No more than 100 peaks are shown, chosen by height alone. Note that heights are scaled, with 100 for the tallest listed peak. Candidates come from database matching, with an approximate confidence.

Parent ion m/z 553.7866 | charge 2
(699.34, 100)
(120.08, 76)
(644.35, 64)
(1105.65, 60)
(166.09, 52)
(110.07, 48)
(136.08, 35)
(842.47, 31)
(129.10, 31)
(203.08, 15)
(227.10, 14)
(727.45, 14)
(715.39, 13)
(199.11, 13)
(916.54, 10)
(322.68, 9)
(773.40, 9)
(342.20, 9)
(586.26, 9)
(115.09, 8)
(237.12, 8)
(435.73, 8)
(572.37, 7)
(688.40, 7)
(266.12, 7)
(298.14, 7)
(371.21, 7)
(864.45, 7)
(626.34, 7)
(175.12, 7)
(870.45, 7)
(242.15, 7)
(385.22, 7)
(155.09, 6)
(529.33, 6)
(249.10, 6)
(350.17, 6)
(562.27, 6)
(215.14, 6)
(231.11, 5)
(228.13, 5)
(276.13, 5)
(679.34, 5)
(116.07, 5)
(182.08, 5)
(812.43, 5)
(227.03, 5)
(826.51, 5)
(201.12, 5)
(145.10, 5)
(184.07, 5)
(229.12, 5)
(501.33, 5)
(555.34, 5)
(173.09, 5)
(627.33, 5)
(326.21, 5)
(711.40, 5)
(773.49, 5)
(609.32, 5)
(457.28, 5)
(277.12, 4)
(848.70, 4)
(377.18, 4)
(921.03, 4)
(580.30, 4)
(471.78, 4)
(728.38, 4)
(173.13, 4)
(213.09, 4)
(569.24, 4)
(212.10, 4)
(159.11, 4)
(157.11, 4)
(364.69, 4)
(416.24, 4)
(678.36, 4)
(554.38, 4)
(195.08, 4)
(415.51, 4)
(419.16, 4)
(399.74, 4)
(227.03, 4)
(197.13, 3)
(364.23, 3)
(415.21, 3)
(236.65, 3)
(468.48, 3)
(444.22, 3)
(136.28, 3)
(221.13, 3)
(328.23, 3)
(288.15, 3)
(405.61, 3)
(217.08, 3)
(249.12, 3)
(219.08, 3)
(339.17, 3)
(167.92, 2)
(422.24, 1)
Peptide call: RMKIDPEAF
How sure: near certain, 99%
PTMs: none
Chemical formula: C49H79N13O14S
Theoretical neutral mass: 1105.5590 Da
Matched intensity: 27%
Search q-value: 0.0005
Precursor neutral mass: 1105.559 Da
Fragment annotation: 120.08 is imm. F | 166.09 is y1 | 237.12 is y2 | 288.15 is b2 | 298.14 is internal PEA | 322.68 is b5++ | 371.21 is b6++ | 416.24 is b3 | 435.73 is b7++ | 501.33 is a4 | 529.33 is b4 | 626.34 is b5-H2O | 627.33 is b5-NH3 | 644.35 is b5 | 870.45 is b7

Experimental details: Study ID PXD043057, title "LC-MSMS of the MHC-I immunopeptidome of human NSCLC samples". The origin of the sample is Homo sapiens. Sample conditions: material: lung tumor tissue; clinical group: non-small cell lung carcinoma; extract: MHC class I immunoprecipitation (W6/32), eluted peptides. Enzyme: none (no digestion step). What were the spectra measured on? orbitrap.